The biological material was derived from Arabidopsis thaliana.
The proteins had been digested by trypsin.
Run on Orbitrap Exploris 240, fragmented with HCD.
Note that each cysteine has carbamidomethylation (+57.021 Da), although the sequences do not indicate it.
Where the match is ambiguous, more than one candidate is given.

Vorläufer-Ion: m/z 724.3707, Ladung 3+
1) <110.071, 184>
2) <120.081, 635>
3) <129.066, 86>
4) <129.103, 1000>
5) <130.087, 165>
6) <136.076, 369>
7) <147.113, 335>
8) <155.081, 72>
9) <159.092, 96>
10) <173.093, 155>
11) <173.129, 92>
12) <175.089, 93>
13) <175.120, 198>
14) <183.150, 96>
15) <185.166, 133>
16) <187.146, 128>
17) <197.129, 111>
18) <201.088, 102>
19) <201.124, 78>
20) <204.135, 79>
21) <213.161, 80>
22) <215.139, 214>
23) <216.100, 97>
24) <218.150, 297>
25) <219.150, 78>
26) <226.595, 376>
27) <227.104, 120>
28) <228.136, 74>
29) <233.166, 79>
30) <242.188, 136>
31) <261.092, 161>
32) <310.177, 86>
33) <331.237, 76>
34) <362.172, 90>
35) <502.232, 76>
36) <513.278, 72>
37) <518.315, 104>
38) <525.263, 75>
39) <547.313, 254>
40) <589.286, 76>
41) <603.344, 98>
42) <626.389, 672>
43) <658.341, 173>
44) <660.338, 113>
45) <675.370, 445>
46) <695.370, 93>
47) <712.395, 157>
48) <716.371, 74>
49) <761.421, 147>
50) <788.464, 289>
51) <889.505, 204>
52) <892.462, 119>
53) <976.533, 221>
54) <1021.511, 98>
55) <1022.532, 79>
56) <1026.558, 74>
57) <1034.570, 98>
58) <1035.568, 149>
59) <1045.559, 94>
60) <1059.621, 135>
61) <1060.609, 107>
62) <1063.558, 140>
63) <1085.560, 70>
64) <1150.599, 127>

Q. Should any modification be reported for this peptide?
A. Negative.

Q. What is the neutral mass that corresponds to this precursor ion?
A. 2170.090 Da, which is the difference m/z − 1.00728 multiplied by 3.

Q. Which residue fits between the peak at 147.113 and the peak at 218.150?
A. For a gap of 71.037, the match is alanine (A), with residue mass 71.037.

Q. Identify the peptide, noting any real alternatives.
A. LKDFVSAMESSSTIQSEIAK
Posterior probability: 0.99

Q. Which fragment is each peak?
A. 120.081 F immonium, 129.103 y1-H2O, 130.087 y1-NH3, 147.113 y1, 201.124 y2-NH3, 218.150 y2, 242.188 b2, 331.237 y3, 362.172 internal DFV, 547.313 y5, 589.286 b11-H2O(2+), 603.344 b5, 658.341 y6-NH3, 675.370 y6, 761.421 b7, 788.464 y7, 889.505 y8, 892.462 b8, 976.533 y9, 1021.511 b9, 1045.559 y10-H2O, 1063.558 y10, 1150.599 y11

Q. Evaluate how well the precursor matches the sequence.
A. Since the calculated m/z is 724.3682, the error works out to +3.5 ppm.

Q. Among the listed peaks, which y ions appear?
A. y1, y2, y3, y5, y6, y7, y8, y9, y10 and y11.

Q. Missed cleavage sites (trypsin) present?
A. Cleavage did not occur after K2; the total is 1.